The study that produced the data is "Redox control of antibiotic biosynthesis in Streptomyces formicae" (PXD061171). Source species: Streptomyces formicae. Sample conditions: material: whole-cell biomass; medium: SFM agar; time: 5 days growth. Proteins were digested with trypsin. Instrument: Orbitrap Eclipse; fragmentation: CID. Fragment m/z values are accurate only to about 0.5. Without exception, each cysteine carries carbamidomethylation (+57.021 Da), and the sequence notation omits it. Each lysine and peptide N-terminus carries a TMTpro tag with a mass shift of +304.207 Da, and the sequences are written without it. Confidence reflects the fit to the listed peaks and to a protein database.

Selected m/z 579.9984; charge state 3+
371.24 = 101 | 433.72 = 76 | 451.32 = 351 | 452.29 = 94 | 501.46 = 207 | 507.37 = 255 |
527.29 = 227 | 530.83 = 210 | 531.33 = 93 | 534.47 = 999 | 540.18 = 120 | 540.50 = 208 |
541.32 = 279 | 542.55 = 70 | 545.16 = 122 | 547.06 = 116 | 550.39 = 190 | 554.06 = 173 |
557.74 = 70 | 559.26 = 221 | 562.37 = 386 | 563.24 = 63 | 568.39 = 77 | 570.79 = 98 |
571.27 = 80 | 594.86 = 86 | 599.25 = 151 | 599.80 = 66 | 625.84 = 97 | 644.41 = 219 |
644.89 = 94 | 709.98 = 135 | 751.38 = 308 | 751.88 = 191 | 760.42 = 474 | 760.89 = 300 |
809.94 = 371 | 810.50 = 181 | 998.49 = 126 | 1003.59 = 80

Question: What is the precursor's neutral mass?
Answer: (m/z − 1.00728) × 3 = 1736.973 Da.

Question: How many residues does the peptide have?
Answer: Its length is 13 residues.

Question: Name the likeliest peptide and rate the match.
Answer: {"HVPLDLRDPATVT": "99%"}

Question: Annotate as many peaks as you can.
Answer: 599.25 y11^2 | 541.32 b2 +HV | 751.38 b4 +PL | 433.72 b5^2 +D | 568.39 b7^2 +LR | 625.84 b8^2 +D | 709.98 b10^2 +PA | 760.42 b11^2 +T | 809.94 b12^2 +V | 540.50 b12^3

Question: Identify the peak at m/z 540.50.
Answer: The ion at m/z 540.50 is b12^3, corresponding to the first 12 residues (HVPLDLRDPATV), charge 3+.

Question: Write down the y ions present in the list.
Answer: y11.